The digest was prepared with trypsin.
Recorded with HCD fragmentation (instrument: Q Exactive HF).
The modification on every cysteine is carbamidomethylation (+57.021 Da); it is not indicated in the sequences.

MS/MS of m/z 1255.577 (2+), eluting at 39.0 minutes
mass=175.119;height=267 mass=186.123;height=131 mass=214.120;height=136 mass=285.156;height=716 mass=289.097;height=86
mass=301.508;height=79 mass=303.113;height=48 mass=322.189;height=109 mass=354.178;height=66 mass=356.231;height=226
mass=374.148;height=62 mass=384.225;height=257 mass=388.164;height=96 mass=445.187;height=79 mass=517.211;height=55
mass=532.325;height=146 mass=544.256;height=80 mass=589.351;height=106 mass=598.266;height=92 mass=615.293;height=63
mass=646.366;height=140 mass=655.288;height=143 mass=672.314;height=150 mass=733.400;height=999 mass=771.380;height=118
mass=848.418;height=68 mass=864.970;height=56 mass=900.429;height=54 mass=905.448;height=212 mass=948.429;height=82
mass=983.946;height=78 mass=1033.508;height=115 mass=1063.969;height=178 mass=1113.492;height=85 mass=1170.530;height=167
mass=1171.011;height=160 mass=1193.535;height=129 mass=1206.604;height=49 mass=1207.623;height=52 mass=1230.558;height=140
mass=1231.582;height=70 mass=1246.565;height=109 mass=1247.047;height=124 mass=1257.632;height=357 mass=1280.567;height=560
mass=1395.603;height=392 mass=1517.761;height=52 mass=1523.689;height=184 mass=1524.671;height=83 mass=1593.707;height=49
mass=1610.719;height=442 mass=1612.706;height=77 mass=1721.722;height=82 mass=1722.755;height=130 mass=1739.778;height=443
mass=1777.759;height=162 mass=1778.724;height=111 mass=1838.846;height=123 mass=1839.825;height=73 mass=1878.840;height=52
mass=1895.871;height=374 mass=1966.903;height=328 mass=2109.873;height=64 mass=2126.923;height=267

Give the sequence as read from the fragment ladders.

Precursor (2+) at m/z 1255.577: neutral mass 2509.139 Da.

In the y series, reading runs from the C-terminus and begins at water plus a proton (19.018):
y1 175.119: +156.101 = R
y2 322.189: +147.070 = F
y4 532.325: +210.136 = possibly L/I + P (order not shown)
y5 589.351: +57.026 = G
y6 646.366: +57.015 = G
y7 733.400: +87.034 = S
y8 848.418: +115.018 = D
y9 905.448: +57.030 = G
y10 1033.508: +128.060 = Q
y11 1193.535: +160.027 = C(+57.02)
y12 1280.567: +87.032 = S
y13 1395.603: +115.036 = D
y14 1523.689: +128.086 = K
y15 1610.719: +87.030 = S
y16 1739.778: +129.059 = E
y17 1838.846: +99.068 = V
y18 1895.871: +57.025 = G
y19 1966.903: +71.032 = A
y20 2126.923: +160.020 = C(+57.02)
The last y ion falls 383.22 short of MH+, which corresponds to a stretch that the mass alone does not identify

Take a proton (1.007) as the start and read the b series from the N-terminus:
b ion 285.156: +284.149 = possibly Q + R (order not shown)
b ion 384.225: +99.069 = V
b ion 544.256: +160.031 = C(+57.02)
b ion 615.293: +71.037 = A
b ion 672.314: +57.021 = G
b ion 771.380: +99.066 = V
b ion 900.429: +129.049 = E
b ion 1777.759: +877.330 = a stretch that the mass alone does not identify

Putting the steps together: [284.149 Da]VCAGVESKDSCQGDSGG[210.136 Da]FR. This is not a full sequence.

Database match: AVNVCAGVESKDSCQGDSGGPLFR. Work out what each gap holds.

AVN accounts for the 284.149 gap (calc. 284.148).
PL accounts for the 210.136 gap (calc. 210.137).
Its calculated mass is 2509.133 Da, and the precursor gives 2509.139.

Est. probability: 99%
Fragment ions: 175.119 [y1+] | 186.123 [internal VN-CO] | 214.120 [internal VN] | 285.156 [b3+] | 289.097 [internal CQ] | 322.189 [y2+] | 356.231 [a4+] | 374.148 [internal NVC] | 384.225 [b4+] | 388.164 [internal VCAG] | 445.187 [internal NVCA] | 532.325 [y4+] | 544.256 [b5+] | 589.351 [y5+] | 598.266 [b6-NH3+] | 615.293 [b6+] | 646.366 [y6+] | 655.288 [b7-NH3+] | 672.314 [b7+] | 733.400 [y7+] | 771.380 [b8+] | 848.418 [y8+] | 900.429 [b9+] | 905.448 [y9+] | 948.429 [y18++] | 983.946 [y19++] | 1033.508 [y10+] | 1063.969 [y20++] | 1113.492 [y21++] | 1170.530 [y22++] | 1193.535 [y11+] | 1230.558 [b12+] | 1246.565 [p-H2O++] | 1247.047 [p-NH3++] | 1280.567 [y12+] | 1395.603 [y13+] | 1523.689 [y14+] | 1593.707 [y15-NH3+] | 1610.719 [y15+] | 1721.722 [y16-H2O+] | 1722.755 [y16-NH3+] | 1739.778 [y16+] | 1777.759 [b17+] | 1838.846 [y17+] | 1878.840 [y18-NH3+] | 1895.871 [y18+] | 1966.903 [y19+] | 2109.873 [y20-NH3+] | 2126.923 [y20+]